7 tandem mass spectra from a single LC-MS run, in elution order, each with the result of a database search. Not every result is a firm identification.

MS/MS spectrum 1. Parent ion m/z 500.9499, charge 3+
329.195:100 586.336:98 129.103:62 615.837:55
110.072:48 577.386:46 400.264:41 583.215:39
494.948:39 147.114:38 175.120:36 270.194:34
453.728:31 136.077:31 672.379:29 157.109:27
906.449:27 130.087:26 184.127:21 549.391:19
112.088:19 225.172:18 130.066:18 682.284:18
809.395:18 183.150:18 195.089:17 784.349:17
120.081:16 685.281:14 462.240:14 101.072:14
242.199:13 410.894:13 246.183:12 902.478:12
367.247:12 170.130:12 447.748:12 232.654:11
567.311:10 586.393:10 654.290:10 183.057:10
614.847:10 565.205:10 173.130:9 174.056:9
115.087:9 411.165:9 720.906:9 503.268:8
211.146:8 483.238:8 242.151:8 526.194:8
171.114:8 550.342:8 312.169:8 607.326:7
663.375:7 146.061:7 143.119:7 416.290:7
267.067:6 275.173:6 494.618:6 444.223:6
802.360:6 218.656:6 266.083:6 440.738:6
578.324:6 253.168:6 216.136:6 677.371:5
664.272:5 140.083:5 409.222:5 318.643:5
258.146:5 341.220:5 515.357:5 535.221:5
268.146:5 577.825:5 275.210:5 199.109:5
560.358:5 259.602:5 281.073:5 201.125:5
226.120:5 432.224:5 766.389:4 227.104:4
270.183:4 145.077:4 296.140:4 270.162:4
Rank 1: RLPPLPPREDGPR via the M+1 peak 0.90
Matched intensity: 50% | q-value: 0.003 | Species: Mus musculus
Labelled peaks:
329.195 → y3
586.336 → b10++
615.837 → y11++
577.386 → b5
494.948 → parent-NH3+++
175.120 → y1
270.194 → b2
453.728 → y8-NH3++
672.379 → y12++
157.109 → y1-H2O
906.449 → y8-NH3
184.127 → b3++
549.391 → a5
112.088 → imm(R-NH3)
809.395 → y7-NH3
183.150 → int LP-CO
462.240 → y8++
242.199 → a2
410.894 → y11+++
367.247 → b3
232.654 → b4++
567.311 → y10++
614.847 → b11++
211.146 → int LP
312.169 → y3-NH3
607.326 → y11-NH3++
663.375 → b12++
494.618 → parent-H2O+++
444.223 → y4
578.324 → b10-NH3++ iso1
253.168 → b2-NH3
577.825 → b10-NH3++
560.358 → b5-NH3

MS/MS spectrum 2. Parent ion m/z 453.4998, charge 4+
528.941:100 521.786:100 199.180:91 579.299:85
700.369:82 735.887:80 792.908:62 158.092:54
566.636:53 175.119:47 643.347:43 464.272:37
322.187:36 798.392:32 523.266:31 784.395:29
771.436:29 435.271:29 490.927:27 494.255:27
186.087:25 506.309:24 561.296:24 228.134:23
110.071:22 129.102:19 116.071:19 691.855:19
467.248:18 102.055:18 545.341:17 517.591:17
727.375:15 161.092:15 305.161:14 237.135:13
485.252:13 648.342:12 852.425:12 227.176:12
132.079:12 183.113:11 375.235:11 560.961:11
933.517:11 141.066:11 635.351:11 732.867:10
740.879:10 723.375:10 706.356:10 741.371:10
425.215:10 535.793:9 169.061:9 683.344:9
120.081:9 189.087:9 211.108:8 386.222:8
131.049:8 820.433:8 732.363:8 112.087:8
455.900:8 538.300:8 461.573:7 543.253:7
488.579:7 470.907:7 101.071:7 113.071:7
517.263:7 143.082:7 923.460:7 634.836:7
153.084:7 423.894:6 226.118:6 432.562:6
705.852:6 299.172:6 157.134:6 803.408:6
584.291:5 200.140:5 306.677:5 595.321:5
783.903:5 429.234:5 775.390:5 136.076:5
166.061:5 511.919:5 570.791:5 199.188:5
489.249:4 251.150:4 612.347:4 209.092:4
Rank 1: IINANKDDRPEGLSLR 0.99
Error: +0.2 ppm | Matched intensity: 60% | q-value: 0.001 | Species: Mus musculus
Labelled peaks:
528.941 → y14+++
521.786 → y9++
199.180 → a2
579.299 → y10++
700.369 → y12++
735.887 → y13++
792.908 → y14++
158.092 → y1-NH3
566.636 → y15+++
175.119 → y1
643.347 → y11++
464.272 → y8++
784.395 → y14-NH3++
771.436 → y7
490.927 → y13+++
186.087 → int NA
228.134 → int IN
691.855 → y12-NH3++
467.248 → y12+++
102.055 → imm(E)
545.341 → y5
727.375 → y13-NH3++
227.176 → b2
375.235 → y3
386.222 → y7++
112.087 → imm(R-NH3)
634.836 → y11-NH3++
299.172 → int INA
200.140 → int IN-CO
783.903 → y14-H2O++
429.234 → y11+++
570.791 → y10-NH3++

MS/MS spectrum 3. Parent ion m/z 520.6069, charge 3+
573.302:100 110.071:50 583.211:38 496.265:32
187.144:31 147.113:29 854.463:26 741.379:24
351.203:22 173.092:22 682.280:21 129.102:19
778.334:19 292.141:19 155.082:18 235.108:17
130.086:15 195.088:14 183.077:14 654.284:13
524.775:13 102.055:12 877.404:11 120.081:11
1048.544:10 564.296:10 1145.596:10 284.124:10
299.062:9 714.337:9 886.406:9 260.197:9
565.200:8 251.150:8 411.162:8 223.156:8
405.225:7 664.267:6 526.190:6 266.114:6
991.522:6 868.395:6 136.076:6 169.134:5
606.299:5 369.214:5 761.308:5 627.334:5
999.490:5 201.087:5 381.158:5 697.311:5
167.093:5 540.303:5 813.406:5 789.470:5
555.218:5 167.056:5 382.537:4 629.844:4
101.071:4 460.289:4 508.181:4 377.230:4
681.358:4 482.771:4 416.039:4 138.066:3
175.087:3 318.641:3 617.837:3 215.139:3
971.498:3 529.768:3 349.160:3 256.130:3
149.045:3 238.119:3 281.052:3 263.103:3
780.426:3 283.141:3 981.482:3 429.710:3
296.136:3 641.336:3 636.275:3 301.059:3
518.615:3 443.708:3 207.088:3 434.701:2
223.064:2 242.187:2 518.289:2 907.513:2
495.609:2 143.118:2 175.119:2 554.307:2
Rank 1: no confident match

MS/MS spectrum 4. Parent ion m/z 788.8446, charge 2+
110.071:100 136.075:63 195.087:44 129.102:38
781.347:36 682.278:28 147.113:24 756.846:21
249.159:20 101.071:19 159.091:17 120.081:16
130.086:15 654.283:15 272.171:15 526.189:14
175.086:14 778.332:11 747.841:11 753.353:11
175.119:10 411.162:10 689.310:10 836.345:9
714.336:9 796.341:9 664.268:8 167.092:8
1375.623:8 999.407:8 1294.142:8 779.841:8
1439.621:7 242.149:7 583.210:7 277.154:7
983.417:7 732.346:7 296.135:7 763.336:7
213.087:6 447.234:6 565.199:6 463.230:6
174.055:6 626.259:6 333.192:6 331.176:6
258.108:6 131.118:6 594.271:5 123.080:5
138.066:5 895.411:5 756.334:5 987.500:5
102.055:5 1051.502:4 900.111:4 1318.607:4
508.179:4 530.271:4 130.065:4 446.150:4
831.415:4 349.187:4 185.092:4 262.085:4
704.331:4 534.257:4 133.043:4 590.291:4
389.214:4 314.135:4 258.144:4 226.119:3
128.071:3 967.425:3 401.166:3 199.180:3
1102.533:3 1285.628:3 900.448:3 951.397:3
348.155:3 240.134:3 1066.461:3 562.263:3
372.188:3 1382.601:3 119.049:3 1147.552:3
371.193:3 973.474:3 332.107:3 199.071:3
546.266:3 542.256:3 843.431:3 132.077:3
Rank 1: HGTDDGVVW[Oxidation]MNW[Oxidation]K 0.45; HGTDDGVVW[Oxidation]M[Oxidation]NWK 0.25; HGTDDGVVWM[Oxidation]NW[Oxidation]K 0.05
Labelled peaks for the leading candidate:
110.071 → imm(H)
195.087 → b2
129.102 → y1-H2O
781.347 → b8
682.278 → b7
147.113 → y1
159.091 → imm(W)
130.086 → y1-NH3
654.283 → a7
526.189 → b5
753.353 → a8
411.162 → b4
796.341 → y5
664.268 → b7-H2O
167.092 → a2
779.841 → parent-H2O++
1439.621 → y12
583.210 → b6
983.417 → b9
296.135 → b3
763.336 → b8-H2O
565.199 → b6-H2O
463.230 → y3
331.176 → y2-H2O
594.271 → y4
895.411 → y6
1051.502 → y8
508.179 → b5-H2O
349.187 → y2
1382.601 → y11
371.193 → int DGVV
332.107 → int TDD

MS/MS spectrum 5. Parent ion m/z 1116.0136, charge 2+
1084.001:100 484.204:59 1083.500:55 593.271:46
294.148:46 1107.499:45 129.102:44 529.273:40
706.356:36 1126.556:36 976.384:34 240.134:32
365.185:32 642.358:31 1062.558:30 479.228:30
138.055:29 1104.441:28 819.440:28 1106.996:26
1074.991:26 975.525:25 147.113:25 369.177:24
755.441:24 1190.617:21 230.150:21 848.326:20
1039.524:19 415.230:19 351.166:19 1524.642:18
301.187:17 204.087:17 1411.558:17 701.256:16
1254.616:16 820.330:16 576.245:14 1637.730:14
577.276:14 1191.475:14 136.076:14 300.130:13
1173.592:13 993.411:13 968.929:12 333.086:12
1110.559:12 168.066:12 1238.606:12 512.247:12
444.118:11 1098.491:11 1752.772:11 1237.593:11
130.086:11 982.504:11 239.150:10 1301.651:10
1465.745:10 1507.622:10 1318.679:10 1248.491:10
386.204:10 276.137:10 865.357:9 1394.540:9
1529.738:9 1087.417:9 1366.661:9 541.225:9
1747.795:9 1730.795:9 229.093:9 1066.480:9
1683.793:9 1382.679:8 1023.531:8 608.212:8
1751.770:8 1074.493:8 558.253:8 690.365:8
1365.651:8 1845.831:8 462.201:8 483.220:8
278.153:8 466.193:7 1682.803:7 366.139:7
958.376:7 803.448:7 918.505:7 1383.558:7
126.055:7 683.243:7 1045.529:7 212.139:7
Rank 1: QKEN[Deamidated]GC[Carbamidomethyl]FQQSGYLLNNAMK 0.99
Error: -0.9 ppm | Matched intensity: 38% | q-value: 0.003 | Species: Mus musculus
Labelled peaks:
484.204 → b4-NH3
1107.499 → parent-NH3++
129.102 → y1-H2O
976.384 → b8-NH3
240.134 → b2-NH3
1104.441 → b9-NH3
1106.996 → parent-H2O++
147.113 → y1
369.177 → b3-NH3
848.326 → b7-NH3
1524.642 → b13-NH3
1411.558 → b12-NH3
701.256 → b6-NH3
1637.730 → b14-NH3
577.276 → y5
1191.475 → b10-NH3
136.076 → imm(Y)
300.130 → int NNA
993.411 → b8
968.929 → b17-NH3++
333.086 → int N[Deamidated]GC[Carbamidomethyl]
1110.559 → y10
1238.606 → y11
1752.772 → b15-NH3 iso1
130.086 → y1-NH3
239.150 → b2-H2O
1248.491 → b11-NH3
386.204 → b3
865.357 → b7
1366.661 → y12
541.225 → b5-NH3
1730.795 → y15
1023.531 → y9
1751.770 → b15-NH3
558.253 → b5
690.365 → y6
1845.831 → y16
483.220 → b4-H2O
278.153 → y2
803.448 → y7

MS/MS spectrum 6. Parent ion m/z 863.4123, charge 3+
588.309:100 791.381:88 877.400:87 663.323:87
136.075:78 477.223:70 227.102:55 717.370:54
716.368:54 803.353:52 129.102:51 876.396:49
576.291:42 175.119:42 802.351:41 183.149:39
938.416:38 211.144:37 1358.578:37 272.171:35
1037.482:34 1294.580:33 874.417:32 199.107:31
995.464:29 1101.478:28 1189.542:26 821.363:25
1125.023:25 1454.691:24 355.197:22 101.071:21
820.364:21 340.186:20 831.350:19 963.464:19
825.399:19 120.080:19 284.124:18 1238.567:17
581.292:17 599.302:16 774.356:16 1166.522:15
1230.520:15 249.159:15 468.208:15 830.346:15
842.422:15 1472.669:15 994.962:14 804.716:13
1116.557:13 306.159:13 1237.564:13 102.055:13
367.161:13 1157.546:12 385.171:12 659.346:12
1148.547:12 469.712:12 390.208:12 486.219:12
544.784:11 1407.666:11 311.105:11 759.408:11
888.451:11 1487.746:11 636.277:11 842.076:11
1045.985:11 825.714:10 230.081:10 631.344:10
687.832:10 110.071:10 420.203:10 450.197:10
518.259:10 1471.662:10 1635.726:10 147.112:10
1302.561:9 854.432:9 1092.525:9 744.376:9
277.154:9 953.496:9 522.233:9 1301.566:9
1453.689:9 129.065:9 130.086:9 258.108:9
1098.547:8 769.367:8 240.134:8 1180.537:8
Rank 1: LPEGTTPEKYLGAEYM[Oxidation]QSVGNMR via the M+1 peak 0.99
Matched intensity: 49% | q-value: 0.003 | Species: Mus musculus
Labelled peaks:
791.381 → y7
663.323 → y6
136.075 → imm(Y)
477.223 → y4
576.291 → y5
175.119 → y1
183.149 → a2
938.416 → y8
211.144 → b2
1358.578 → y12
1037.482 → y9-CH4SO
1294.580 → y12-CH4SO
874.417 → y8-CH4SO
995.464 → y17++ iso1
1101.478 → y9
355.197 → int PEK
101.071 → imm(Q)
340.186 → b3
825.399 → b8
284.124 → int PEG
581.292 → b6-H2O
599.302 → b6
774.356 → y7-NH3
1166.522 → y10-CH4SO
1230.520 → y10
1472.669 → y13 iso1
994.962 → y17++
1116.557 → b10
306.159 → y2
1237.564 → y22++
102.055 → imm(E)
385.171 → int PEGT
469.712 → y8++
486.219 → int PEGTT
1407.666 → y13-CH4SO
631.344 → int PEKYL
420.203 → y3
518.259 → int PEKY
1471.662 → y13
1302.561 → y11 iso1
953.496 → b9
1301.566 → y11
258.108 → int GAE
1098.547 → b10-H2O
1180.537 → y21-NH3++

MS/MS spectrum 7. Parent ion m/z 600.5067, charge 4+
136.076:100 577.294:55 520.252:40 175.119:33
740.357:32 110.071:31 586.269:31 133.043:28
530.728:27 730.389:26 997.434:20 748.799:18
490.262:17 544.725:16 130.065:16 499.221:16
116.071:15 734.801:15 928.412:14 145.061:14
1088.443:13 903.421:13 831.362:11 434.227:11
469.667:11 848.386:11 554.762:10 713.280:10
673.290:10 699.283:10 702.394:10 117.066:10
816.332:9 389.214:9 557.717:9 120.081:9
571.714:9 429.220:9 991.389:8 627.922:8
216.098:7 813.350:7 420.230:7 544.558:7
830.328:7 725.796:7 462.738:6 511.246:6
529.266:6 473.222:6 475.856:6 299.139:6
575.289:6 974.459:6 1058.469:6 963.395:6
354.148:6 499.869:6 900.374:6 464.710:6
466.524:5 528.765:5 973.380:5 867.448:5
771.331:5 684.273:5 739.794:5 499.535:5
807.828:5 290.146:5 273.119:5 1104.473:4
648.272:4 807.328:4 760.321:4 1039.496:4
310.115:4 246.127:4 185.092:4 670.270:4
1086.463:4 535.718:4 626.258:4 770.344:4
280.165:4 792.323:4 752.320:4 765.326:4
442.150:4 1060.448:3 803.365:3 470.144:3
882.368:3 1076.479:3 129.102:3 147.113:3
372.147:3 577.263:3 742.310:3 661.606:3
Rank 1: none found

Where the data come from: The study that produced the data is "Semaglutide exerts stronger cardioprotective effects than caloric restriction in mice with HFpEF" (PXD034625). The sample is from Mus musculus. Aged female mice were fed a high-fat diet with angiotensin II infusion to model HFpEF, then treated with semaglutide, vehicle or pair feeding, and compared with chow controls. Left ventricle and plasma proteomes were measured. Cleavage enzyme: trypsin. Fragmentation: HCD.